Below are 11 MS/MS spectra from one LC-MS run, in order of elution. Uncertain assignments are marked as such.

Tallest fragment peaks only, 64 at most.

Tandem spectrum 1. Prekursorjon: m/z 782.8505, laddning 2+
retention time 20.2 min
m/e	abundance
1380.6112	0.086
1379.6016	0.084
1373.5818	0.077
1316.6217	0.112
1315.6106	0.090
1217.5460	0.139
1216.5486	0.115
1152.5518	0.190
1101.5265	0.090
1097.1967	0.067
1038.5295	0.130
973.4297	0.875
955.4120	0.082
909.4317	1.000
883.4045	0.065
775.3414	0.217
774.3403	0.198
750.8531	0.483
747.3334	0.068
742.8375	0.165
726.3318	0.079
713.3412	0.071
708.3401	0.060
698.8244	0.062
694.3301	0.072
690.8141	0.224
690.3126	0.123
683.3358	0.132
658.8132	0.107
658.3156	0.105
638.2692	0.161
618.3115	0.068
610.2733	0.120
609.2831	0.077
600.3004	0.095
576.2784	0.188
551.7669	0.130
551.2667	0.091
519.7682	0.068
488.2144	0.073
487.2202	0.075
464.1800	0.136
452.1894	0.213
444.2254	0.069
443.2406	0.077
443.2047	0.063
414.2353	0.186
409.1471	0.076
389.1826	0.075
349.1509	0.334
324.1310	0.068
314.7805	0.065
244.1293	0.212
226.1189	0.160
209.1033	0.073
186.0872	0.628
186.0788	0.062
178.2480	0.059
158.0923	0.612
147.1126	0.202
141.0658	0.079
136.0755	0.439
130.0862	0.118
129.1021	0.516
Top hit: NAYDKPEM[+15.9949]GEE[-18.0106]GVK, 0.60; NAYDKPEM[+15.9949]GE[-18.0106]EGVK, 0.20; NAYDKPE[-18.0106]M[+15.9949]GEEGVK, 0.05; other, 0.15
Measured neutral mass: 1563.686 Da
Annotation for the leading candidate:
147.1126 y1
414.2353 y4
600.3004 y6
747.3334 y7
973.4297 y9
487.2202 y9^2+
1101.5265 y10
551.2667 y10^2+
1216.5486 y11
1379.6016 y12
690.3126 y12^2+
186.0872 b2
349.1509 b3
464.1800 b4
129.1021 y1-H2O
130.0862 y1-NH3
683.3358 y7-CH4SO
909.4317 y9-CH4SO
955.4120 y9-H2O
1152.5518 y11-CH4SO
1315.6106 y12-CH4SO
658.3156 y12-CH4SO^2+
158.0923 a2
750.8531 p-CH4SO^2+
774.3403 p-NH3^2+
244.1293 internal-DK
136.0755 immonium Y
658.8132 y12-CH4SO^2+ iso1
1217.5460 y11 iso1
1316.6217 y12-CH4SO iso1
1380.6112 y12 iso1

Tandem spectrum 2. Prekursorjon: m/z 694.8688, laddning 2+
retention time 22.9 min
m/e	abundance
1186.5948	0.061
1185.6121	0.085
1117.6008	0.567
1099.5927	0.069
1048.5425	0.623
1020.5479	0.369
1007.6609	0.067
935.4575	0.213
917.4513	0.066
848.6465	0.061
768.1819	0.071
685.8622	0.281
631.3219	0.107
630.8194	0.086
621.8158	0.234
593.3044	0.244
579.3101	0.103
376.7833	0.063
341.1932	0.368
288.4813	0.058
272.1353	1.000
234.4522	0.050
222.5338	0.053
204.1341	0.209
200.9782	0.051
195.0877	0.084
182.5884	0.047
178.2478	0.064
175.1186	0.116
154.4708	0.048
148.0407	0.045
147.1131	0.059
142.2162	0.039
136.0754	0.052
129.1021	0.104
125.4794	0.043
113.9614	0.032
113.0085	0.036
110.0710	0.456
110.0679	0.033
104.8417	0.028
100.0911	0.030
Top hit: RN[+0.9840]TLQYASLHGK, 0.65; other, 0.35
Measured neutral mass: 1387.723 Da
Annotation:
147.1131 y1
204.1341 y2
341.1932 y3
1117.6008 y10
272.1353 b2
935.4575 b8
1048.5425 b9
1185.6121 b10
593.3044 b10^2+
621.8158 b11^2+
129.1021 y1-H2O
1099.5927 y10-H2O
917.4513 b8-H2O
1020.5479 a9
685.8622 p-H2O^2+
195.0877 internal-HG
110.0710 immonium H
136.0754 immonium Y

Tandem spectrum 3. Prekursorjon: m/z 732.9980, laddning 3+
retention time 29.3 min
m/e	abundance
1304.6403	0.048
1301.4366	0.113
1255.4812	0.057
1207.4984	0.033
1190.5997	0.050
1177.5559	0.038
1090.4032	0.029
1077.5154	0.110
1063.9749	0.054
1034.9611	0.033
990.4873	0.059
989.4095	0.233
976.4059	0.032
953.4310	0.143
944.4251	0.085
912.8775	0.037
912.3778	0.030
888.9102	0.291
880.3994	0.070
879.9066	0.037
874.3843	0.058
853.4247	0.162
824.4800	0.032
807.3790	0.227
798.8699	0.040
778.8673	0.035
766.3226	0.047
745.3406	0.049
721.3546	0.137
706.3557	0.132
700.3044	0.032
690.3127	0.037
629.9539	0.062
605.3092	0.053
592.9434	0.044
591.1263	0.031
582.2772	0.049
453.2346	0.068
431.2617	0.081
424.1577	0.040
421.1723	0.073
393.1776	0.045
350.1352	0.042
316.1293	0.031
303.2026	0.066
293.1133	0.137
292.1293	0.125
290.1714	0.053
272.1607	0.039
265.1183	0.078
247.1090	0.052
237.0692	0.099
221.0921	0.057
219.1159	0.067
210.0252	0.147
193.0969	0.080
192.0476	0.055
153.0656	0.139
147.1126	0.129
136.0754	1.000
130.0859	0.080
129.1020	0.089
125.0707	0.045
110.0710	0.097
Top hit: AGYEYGDHNLSHFSM[+57.0215]GAGVK, 0.70; other, 0.30
Measured neutral mass: 2195.972 Da
Annotation:
147.1126 y1
303.2026 y3
431.2617 y5
706.3557 y7
853.4247 y8
990.4873 y9
1077.5154 y10
1190.5997 y11
1304.6403 y12
721.3546 y13^2+
778.8673 y14^2+
807.3790 y15^2+
888.9102 y16^2+
953.4310 y17^2+
1034.9611 y18^2+
690.3127 y18^3+
292.1293 b3
421.1723 b4
1207.4984 b11
912.3778 b16^2+
976.4059 b18^2+
129.1020 y1-H2O
130.0859 y1-NH3
798.8699 y15-NH3^2+
879.9066 y16-H2O^2+
880.3994 y16-NH3^2+
944.4251 y17-H2O^2+
393.1776 a4
193.0969 internal-GY-CO
221.0921 internal-GY
265.1183 internal-YE-CO
293.1133 internal-YE
350.1352 internal-GYE
424.1577 internal-GDHN
110.0710 immonium H
136.0754 immonium Y
912.8775 b16^2+ iso1

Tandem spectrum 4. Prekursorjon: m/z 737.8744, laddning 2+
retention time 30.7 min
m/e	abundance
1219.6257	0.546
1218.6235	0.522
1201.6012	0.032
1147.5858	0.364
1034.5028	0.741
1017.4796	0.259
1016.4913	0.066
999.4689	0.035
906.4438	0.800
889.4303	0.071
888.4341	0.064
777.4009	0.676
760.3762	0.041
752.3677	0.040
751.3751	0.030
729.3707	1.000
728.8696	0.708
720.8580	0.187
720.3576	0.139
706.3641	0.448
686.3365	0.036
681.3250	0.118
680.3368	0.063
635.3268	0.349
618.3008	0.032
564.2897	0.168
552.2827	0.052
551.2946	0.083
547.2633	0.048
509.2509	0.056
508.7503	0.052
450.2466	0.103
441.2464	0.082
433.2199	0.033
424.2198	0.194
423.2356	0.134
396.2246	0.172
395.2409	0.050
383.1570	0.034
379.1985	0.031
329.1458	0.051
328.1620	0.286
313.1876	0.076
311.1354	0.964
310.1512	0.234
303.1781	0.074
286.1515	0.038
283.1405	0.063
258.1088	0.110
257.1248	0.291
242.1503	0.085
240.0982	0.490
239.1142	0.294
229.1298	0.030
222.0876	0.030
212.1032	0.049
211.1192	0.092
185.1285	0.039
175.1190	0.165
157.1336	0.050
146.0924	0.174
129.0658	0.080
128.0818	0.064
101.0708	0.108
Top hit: QQALQQ[+0.9840]AAANFQR, 0.99
Measured neutral mass: 1473.734 Da; Residues the ladder does not order: none
Annotation:
175.1190 y1
303.1781 y2
450.2466 y3
564.2897 y4
635.3268 y5
706.3641 y6
777.4009 y7
906.4438 y8
1034.5028 y9
1147.5858 y10
1218.6235 y11
257.1248 b2
328.1620 b3
441.2464 b4
286.1515 y2-NH3
433.2199 y3-NH3
547.2633 y4-NH3
618.3008 y5-NH3
760.3762 y7-NH3
1017.4796 y9-NH3
1201.6012 y11-NH3
239.1142 b2-H2O
240.0982 b2-NH3
310.1512 b3-H2O
311.1354 b3-NH3
423.2356 b4-H2O
424.2198 b4-NH3
551.2946 b5-H2O
552.2827 b5-NH3
680.3368 b6-H2O
681.3250 b6-NH3
751.3751 b7-H2O
101.0708 a1
229.1298 a2
728.8696 p-H2O^2+
157.1336 internal-AL-CO
185.1285 internal-AL
242.1503 internal-LQ
258.1088 internal-QQ[+0.9840]
313.1876 internal-QAL
329.1458 internal-QQ[+0.9840]A
729.3707 p-H2O^2+ iso1
1219.6257 y11 iso1

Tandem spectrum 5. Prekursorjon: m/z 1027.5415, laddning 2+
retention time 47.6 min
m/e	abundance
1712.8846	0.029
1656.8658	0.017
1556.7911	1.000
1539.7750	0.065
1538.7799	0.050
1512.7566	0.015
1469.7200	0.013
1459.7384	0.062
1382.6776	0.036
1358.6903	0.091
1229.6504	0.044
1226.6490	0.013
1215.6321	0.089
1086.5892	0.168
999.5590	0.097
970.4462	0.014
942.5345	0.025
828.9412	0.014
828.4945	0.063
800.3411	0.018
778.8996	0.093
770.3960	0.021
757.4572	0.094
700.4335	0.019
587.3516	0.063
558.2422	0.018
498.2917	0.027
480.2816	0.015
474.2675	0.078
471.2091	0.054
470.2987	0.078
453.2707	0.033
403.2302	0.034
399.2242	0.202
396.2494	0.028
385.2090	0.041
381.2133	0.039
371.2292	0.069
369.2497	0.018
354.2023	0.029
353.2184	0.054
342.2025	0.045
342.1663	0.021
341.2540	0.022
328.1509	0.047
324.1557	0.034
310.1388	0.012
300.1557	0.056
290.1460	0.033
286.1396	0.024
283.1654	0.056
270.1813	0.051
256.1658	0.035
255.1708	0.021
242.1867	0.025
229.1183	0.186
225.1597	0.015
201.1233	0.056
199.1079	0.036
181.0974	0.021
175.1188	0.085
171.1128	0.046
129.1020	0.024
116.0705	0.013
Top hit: VELGVPTEE[+14.0157]SGNAGLLAIDR, 0.45; VELGVPTE[+14.0157]ESGNAGLLAIDR, 0.45
Measured neutral mass: 2053.068 Da
Annotation for the leading candidate:
175.1188 y1
290.1460 y2
403.2302 y3
474.2675 y4
587.3516 y5
700.4335 y6
757.4572 y7
828.4945 y8
942.5345 y9
999.5590 y10
1086.5892 y11
1229.6504 y12
1358.6903 y13
1459.7384 y14
1556.7911 y15
778.8996 y15^2+
1712.8846 y17
229.1183 b2
342.2025 b3
399.2242 b4
498.2917 b5
1538.7799 y15-H2O
1539.7750 y15-NH3
381.2133 b4-H2O
480.2816 b5-H2O
201.1233 a2
371.2292 a4
470.2987 a5
171.1128 internal-LG
181.0974 internal-PT-H2O
199.1079 internal-PT
270.1813 internal-LGV
300.1557 internal-ELG
310.1388 internal-PTE-H2O
328.1509 internal-PTE
471.2091 internal-PTEE[+14.0157]
558.2422 internal-PTEE[+14.0157]S

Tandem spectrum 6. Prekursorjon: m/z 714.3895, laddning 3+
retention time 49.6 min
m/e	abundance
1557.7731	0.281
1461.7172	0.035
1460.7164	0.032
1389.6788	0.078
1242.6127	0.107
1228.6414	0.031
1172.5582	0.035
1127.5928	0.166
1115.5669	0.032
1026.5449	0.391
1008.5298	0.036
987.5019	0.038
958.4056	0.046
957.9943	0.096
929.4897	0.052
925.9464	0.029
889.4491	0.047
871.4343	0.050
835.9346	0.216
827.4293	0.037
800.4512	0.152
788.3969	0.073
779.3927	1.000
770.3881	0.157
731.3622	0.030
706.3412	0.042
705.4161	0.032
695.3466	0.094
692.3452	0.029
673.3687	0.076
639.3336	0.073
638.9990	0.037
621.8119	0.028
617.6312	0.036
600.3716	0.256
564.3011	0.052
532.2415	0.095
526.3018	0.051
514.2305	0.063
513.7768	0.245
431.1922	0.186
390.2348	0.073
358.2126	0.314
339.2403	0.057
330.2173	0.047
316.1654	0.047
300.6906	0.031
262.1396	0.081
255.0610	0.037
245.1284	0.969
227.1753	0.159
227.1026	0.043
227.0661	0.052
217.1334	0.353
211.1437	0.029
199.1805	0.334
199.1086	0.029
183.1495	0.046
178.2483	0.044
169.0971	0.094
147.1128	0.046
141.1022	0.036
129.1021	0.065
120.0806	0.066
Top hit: LLPFIPAFDTPEGE[+14.0157]PLKDK, 0.85; other, 0.15
Measured neutral mass: 2140.147 Da; Residues the ladder does not order: P3-F4, G13-E14, P15-L16
Annotation:
147.1128 y1
262.1396 y2
390.2348 y3
600.3716 y5
300.6906 y5^2+
800.4512 y7
929.4897 y8
1026.5449 y9
513.7768 y9^2+
1127.5928 y10
564.3011 y10^2+
1242.6127 y11
621.8119 y11^2+
1389.6788 y12
695.3466 y12^2+
1460.7164 y13
1557.7731 y14
779.3927 y14^2+
835.9346 y15^2+
957.9943 y17^2+
638.9990 y17^3+
227.1753 b2
129.1021 y1-H2O
1008.5298 y9-H2O
770.3881 y14-H2O^2+
827.4293 y15-NH3^2+
199.1805 a2
141.1022 internal-PA-CO
169.0971 internal-PA
183.1495 internal-LP-CO
199.1086 internal-TP
211.1437 internal-LP
217.1334 internal-PF-CO
227.1026 internal-PE
245.1284 internal-PF
316.1654 internal-PAF
339.2403 internal-PLK
358.2126 internal-LPF
431.1922 internal-PAFD
526.3018 internal-PFIPA
532.2415 internal-PAFDT
673.3687 internal-PFIPAF
120.0806 immonium F
639.3336 y17^3+ iso1
1461.7172 y13 iso1

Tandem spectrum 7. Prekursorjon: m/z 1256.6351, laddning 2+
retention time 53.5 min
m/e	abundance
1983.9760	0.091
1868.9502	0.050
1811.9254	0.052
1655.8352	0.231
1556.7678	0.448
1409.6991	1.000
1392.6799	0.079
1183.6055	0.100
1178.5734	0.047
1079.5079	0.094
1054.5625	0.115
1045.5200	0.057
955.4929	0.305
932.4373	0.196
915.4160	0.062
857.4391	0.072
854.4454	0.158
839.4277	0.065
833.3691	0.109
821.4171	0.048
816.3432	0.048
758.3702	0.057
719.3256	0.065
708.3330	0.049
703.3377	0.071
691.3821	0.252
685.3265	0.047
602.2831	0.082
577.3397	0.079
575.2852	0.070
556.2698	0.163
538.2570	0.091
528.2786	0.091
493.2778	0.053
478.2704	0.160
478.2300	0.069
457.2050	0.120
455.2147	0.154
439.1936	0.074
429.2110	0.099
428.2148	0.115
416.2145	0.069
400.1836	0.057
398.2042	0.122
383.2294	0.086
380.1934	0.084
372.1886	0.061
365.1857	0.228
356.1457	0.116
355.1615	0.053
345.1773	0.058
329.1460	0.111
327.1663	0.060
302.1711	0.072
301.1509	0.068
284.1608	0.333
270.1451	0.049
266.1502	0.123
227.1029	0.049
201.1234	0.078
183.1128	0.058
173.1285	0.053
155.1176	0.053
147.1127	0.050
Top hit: ISTVGAN[+0.9840]GGVVFPEEVTYNVISMK, 0.98
Measured neutral mass: 2511.256 Da; Residues the ladder does not order: I1-S2, V4-A6, P13-E14, S22-M23
Annotation:
147.1127 y1
365.1857 y3
478.2704 y4
577.3397 y5
691.3821 y6
854.4454 y7
955.4929 y8
1054.5625 y9
1183.6055 y10
1409.6991 y12
1556.7678 y13
1655.8352 y14
1811.9254 y16
1868.9502 y17
1983.9760 y18
201.1234 b2
302.1711 b3
758.3702 b9
857.4391 b10
1392.6799 y12-NH3
183.1128 b2-H2O
284.1608 b3-H2O
383.2294 b4-H2O
839.4277 b10-H2O
173.1285 a2
227.1029 internal-PE
329.1460 internal-N[+0.9840]GGV
345.1773 internal-STVG
356.1457 internal-PEE
455.2147 internal-PEEV
478.2300 internal-VTYN
719.3256 internal-PEEVTY

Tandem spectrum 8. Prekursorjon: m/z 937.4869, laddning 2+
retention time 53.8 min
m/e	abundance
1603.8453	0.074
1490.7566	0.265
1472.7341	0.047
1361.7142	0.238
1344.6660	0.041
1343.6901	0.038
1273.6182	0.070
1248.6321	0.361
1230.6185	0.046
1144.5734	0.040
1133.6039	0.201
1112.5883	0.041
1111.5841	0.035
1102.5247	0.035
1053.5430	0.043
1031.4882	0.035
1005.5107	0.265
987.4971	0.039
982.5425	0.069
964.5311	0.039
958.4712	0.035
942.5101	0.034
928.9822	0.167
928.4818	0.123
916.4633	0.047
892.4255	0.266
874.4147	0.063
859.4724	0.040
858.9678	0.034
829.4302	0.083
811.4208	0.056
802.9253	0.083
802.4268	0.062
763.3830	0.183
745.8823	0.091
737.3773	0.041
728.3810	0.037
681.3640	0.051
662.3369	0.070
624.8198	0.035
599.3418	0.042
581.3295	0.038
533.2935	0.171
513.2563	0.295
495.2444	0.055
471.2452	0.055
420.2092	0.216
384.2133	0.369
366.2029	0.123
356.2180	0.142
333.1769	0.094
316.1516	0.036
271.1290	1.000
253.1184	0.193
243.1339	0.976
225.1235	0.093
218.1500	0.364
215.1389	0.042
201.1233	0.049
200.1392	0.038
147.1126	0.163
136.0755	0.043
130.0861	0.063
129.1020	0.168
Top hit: [+42.0106]-DLIEIDKLETELSDAK, 0.85; other, 0.15
Measured neutral mass: 1872.959 Da; Residues the ladder does not order: none
Annotation:
147.1126 y1
218.1500 y2
333.1769 y3
420.2092 y4
533.2935 y5
662.3369 y6
763.3830 y7
892.4255 y8
1005.5107 y9
1133.6039 y10
1248.6321 y11
624.8198 y11^2+
1361.7142 y12
681.3640 y12^2+
1490.7566 y13
745.8823 y13^2+
1603.8453 y14
802.4268 y14^2+
858.9678 y15^2+
271.1290 b2
384.2133 b3
513.2563 b4
982.5425 b8
1111.5841 b9
129.1020 y1-H2O
130.0861 y1-NH3
200.1392 y2-H2O
201.1233 y2-NH3
316.1516 y3-NH3
874.4147 y8-H2O
987.4971 y9-H2O
1230.6185 y11-H2O
253.1184 b2-H2O
366.2029 b3-H2O
495.2444 b4-H2O
964.5311 b8-H2O
243.1339 a2
356.2180 a3
928.4818 p-H2O^2+
471.2452 internal-IEID
802.9253 y14^2+ iso1
859.4724 y15^2+ iso1
928.9822 p-H2O^2+ iso1
1112.5883 b9 iso1

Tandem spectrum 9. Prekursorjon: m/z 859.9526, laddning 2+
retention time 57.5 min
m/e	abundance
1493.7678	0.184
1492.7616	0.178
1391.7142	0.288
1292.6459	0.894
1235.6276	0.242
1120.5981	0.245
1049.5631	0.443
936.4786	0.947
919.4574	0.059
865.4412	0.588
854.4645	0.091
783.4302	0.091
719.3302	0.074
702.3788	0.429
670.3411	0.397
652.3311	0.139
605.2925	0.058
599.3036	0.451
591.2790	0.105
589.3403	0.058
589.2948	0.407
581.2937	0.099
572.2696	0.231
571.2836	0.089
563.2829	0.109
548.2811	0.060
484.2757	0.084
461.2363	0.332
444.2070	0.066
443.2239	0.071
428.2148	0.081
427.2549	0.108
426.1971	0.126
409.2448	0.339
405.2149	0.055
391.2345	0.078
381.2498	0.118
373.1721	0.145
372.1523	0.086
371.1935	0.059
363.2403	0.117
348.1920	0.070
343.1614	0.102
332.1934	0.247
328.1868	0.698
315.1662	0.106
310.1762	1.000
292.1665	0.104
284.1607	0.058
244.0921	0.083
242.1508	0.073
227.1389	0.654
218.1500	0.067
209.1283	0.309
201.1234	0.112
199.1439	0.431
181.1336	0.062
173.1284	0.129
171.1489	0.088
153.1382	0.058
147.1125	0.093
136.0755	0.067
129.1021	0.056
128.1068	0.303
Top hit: [+42.0106]-IATVGDAIAYIQENAK, 0.80; other, 0.20
Measured neutral mass: 1717.891 Da
Annotation:
147.1125 y1
218.1500 y2
332.1934 y3
461.2363 y4
589.2948 y5
702.3788 y6
865.4412 y7
936.4786 y8
1049.5631 y9
1120.5981 y10
1235.6276 y11
1292.6459 y12
1391.7142 y13
1492.7616 y14
227.1389 b2
328.1868 b3
427.2549 b4
484.2757 b5
599.3036 b6
670.3411 b7
783.4302 b8
854.4645 b9
129.1021 y1-H2O
201.1234 y2-NH3
315.1662 y3-NH3
443.2239 y4-H2O
444.2070 y4-NH3
571.2836 y5-H2O
572.2696 y5-NH3
919.4574 y8-NH3
209.1283 b2-H2O
310.1762 b3-H2O
409.2448 b4-H2O
581.2937 b6-H2O
652.3311 b7-H2O
128.1068 a1
199.1439 a2
242.1508 internal-IQ
244.0921 internal-EN
343.1614 internal-VGDA
348.1920 internal-IAY
371.1935 internal-IQE
372.1523 internal-QEN
373.1721 internal-TVGD
405.2149 internal-YIQ
136.0755 immonium Y
1493.7678 y14 iso1

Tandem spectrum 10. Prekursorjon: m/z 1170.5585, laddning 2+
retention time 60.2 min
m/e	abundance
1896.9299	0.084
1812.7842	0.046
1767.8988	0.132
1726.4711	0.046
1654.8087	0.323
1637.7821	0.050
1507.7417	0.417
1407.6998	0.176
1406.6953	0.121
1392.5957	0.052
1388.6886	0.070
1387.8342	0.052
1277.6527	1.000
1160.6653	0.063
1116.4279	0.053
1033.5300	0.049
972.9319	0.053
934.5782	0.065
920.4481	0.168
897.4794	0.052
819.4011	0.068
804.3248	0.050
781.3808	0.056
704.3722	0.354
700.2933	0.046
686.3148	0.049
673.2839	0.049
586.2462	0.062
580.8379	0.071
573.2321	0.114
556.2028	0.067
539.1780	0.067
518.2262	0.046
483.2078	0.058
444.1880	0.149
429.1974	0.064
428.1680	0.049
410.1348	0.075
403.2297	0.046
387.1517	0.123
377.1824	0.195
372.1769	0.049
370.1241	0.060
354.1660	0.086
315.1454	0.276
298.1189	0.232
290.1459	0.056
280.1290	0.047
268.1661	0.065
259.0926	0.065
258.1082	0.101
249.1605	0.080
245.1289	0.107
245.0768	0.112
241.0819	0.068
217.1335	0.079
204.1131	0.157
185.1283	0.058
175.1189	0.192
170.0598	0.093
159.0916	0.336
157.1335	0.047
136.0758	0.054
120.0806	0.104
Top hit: WQEELFTEPFITDW[+15.9949]VIDR, 0.75; other, 0.25
Measured neutral mass: 2339.102 Da
Annotation:
175.1189 y1
290.1459 y2
403.2297 y3
704.3722 y5
819.4011 y6
920.4481 y7
1033.5300 y8
1277.6527 y10
1406.6953 y11
1507.7417 y12
1654.8087 y13
1767.8988 y14
1896.9299 y15
315.1454 b2
444.1880 b3
573.2321 b4
686.3148 b5
1388.6886 y11-H2O
1637.7821 y13-NH3
298.1189 b2-NH3
556.2028 b4-NH3
217.1335 internal-PF-CO
241.0819 internal-EE-H2O
245.1289 internal-PF
258.1082 internal-QE
259.0926 internal-EE
354.1660 internal-EEL-H2O
372.1769 internal-EEL
387.1517 internal-QEE
518.2262 internal-TDW[+15.9949]V
120.0806 immonium F
159.0916 immonium W
1407.6998 y11 iso1

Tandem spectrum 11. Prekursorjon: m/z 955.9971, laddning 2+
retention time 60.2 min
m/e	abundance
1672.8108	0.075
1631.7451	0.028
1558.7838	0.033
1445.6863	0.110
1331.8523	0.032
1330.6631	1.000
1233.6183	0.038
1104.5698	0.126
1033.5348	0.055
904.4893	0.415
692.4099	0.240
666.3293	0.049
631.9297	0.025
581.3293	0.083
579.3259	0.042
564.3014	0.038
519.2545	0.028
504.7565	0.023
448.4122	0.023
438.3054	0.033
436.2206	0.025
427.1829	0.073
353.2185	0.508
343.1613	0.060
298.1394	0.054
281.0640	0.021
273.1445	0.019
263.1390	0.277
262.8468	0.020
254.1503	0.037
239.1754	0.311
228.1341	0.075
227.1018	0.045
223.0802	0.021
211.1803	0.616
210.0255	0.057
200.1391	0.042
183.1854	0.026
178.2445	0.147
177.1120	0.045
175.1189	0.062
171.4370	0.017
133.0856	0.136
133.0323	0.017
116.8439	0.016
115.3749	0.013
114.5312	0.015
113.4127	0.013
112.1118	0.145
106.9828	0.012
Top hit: [+26.0157]-VINLDPEAEPDIYGAIR, 0.85; other, 0.15
Organism: Prevotella intermedia; Measured neutral mass: 1909.980 Da; Residues the ladder does not order: V1-I2, E7-A8, P10-D11, Y13-I16
Annotation:
175.1189 y1
579.3259 y5
692.4099 y6
904.4893 y8
1033.5348 y9
1233.6183 y11
1330.6631 y12
1445.6863 y13
1558.7838 y14
1672.8108 y15
239.1754 b2
353.2185 b3
581.3293 b5
564.3014 b5-NH3
211.1803 a2
200.1391 internal-IN-CO
227.1018 internal-PE
228.1341 internal-IN
298.1394 internal-PEA
343.1613 internal-NLD
427.1829 internal-PEAE

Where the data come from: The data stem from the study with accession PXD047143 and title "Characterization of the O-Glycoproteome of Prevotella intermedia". The sample comes from Prevotella intermedia ATCC 25611 = DSM 20706. Recorded for this sample: strain: ATCC 25611. Digestion protease: trypsin. The peptides were measured on Orbitrap Fusion Lumos.